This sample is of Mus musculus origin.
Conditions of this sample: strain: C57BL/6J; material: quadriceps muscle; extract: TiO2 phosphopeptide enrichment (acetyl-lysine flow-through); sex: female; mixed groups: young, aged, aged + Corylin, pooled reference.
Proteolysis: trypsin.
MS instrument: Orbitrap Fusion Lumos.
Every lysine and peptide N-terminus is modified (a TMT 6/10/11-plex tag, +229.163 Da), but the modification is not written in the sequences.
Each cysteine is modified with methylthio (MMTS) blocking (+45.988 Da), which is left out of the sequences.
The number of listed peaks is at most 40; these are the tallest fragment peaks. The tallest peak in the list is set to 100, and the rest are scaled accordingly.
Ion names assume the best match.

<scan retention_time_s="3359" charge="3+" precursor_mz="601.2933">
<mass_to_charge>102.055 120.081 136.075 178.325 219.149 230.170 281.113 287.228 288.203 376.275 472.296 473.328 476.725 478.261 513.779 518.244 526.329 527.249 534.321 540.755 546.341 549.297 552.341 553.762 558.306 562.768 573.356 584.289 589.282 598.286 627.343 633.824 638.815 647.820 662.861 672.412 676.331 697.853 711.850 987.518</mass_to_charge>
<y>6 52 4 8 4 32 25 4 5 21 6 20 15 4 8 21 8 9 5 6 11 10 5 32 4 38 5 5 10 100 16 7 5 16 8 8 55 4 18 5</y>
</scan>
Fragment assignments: 281.113 y2, 476.725 b7^2+, 527.249 b8^2+, 562.768 b9^2+, 598.286 b10^2+, 647.820 b11^2+, 676.331 b12^2+, 711.850 b13^2+, 526.329 b3-H3PO4, 478.261 b8-H3PO4^2+, 518.244 b8-H2O^2+, 513.779 b9-H3PO4^2+, 553.762 b9-H2O^2+, 549.297 b10-H3PO4^2+, 589.282 b10-H2O^2+, 638.815 b11-H2O^2+, 627.343 b12-H3PO4^2+, 662.861 b13-H3PO4^2+, 120.081 imm(F), 230.170 cleaved tag
Sequence: RGT(+79.97)GGVDTAAVGAVFD
How sure: 70%
Alternative assignments: RGTGGVDT(+79.97)AAVGAVFD 30%
Localization is not certain.
Protein match: Creatine kinase M-type (Ckm, P07310)